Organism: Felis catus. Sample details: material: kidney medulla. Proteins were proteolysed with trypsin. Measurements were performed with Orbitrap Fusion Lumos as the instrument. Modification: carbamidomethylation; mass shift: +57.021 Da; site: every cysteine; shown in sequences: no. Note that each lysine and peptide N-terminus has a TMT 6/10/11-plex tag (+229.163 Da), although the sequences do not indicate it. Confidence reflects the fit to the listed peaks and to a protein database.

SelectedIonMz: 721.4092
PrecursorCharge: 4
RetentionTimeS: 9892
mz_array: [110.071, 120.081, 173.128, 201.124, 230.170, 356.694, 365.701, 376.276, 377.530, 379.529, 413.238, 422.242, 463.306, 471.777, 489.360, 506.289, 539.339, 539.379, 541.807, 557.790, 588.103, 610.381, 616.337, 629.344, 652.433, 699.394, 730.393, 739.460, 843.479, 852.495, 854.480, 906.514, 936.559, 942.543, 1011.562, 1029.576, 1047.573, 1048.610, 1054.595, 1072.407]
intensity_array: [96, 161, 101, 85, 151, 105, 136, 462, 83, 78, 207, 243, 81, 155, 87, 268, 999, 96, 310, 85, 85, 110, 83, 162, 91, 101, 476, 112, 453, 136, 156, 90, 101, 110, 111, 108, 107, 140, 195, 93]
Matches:
1) AQAETIVSALTTLSNVSLDSIYK | firm, 99%
Modifications: only the fixed ones
Theoretical neutral mass: 2881.6054 Da
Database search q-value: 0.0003
Precursor neutral mass: 2881.608 Da
Explained peaks: 173.128 = int LS-CO; 201.124 = int LS; 230.170 = tag ion; 376.276 = y1+; 539.339 = y2+; 629.344 = b4+; 730.393 = b5+; 739.460 = y4+; 843.479 = b6+; 854.480 = y5+; 942.543 = b7+; 1011.562 = b8-H2O+; 1029.576 = b8+; 1054.595 = y7+